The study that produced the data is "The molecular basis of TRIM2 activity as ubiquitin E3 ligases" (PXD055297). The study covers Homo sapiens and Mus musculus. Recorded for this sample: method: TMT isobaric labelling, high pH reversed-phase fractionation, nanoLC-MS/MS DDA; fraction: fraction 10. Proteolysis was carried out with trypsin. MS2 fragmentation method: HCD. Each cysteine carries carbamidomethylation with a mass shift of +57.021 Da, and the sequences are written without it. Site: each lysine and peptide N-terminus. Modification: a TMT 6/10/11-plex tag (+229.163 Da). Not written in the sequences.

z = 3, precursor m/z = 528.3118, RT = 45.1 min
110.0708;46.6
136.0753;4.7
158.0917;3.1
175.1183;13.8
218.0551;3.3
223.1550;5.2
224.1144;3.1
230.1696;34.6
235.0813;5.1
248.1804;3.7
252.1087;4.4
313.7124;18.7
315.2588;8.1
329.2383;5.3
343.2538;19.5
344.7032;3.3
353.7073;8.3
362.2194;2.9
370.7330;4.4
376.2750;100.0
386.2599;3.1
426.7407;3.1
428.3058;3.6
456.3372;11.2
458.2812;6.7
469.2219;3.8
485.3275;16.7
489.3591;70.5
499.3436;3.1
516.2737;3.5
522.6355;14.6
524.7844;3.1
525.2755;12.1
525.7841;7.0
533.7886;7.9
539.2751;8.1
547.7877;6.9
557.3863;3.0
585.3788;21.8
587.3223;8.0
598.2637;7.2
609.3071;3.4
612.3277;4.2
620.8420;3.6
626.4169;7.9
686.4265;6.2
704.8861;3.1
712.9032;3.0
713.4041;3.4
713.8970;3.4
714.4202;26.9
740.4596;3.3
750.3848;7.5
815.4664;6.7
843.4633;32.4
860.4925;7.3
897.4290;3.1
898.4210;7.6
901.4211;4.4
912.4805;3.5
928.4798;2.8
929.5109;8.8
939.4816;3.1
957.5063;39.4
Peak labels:
  376.2750 y1
  489.3591 y2
  626.4169 y3
  313.7124 y3^2+
  740.4596 y4
  370.7330 y4^2+
  620.8420 y8^2+
  343.2538 b1
  456.3372 b2
  585.3788 b3
  714.4202 b4
  843.4633 b5
  957.5063 b6
  547.7877 b7^2+
  362.2194 y4-NH3^2+
  426.7407 y5-NH3^2+
  612.3277 y8-NH3^2+
  539.2751 b7-NH3^2+
  315.2588 a1
  557.3863 a3
  686.4265 a4
  815.4664 a5
  929.5109 a6
  522.6355 precursor-NH3^3+
  224.1144 internal NH-CO
  252.1087 internal NH
  110.0708 H immonium
  230.1696 intact tag
Best match: ILEEENHIK (prob. 0.99)
Calculated monoisotopic mass: 1581.9132 Da; Mass error: +0.2 ppm; Matched intensity: 73%; Bonds covered: 8 of 8; Observed mass: 1581.914 Da; Residues whose order the peaks leave open: none